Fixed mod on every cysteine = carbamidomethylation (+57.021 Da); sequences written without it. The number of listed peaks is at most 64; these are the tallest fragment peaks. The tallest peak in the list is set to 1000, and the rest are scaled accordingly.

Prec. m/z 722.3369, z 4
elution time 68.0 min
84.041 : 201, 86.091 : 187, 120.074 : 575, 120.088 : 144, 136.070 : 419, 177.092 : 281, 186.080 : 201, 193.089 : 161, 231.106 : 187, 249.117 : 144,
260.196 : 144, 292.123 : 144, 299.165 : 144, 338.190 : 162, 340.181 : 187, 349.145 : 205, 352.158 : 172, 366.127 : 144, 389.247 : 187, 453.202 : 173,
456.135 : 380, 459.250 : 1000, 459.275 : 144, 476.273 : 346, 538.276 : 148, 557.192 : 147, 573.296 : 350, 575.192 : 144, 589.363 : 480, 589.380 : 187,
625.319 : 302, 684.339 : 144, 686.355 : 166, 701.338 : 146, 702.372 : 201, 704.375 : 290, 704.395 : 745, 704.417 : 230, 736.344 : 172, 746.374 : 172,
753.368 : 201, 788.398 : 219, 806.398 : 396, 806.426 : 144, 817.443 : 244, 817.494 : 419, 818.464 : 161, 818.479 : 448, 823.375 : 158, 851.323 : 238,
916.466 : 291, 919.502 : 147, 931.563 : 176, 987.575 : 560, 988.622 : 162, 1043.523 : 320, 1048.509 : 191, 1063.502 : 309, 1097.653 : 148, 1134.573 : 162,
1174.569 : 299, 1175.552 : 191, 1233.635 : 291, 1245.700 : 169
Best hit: GFFTPELNESALNGFQAFYQSYDLK, probability 90%
Molecular formula: C135H188N30O41 | Precursor error: -12.6 ppm | Observed mass: 2885.318 Da
Annotated peaks: 1063.502 is y8+, 625.319 is y5+, 916.466 is y7+, 753.368 is y6+, 1175.552 is b11-H2O+, 453.202 is b4+, 352.158 is b3+, 736.344 is y6-NH3+, 1134.573 is y9+, 538.276 is y4+, 260.196 is y2+
Apparently also in the isolation window: KNEVTSFIEQGLLDLSITR (3+, m/z 721.72): 389.247 is y3+, 476.273 is y4+, 589.363 is y5+, 704.395 is y6+, 806.398 is b7+, 987.575 is y9+, 1048.509 is b9+

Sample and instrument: Sample details: organism: Helicobacter pylori. Digested with trypsin.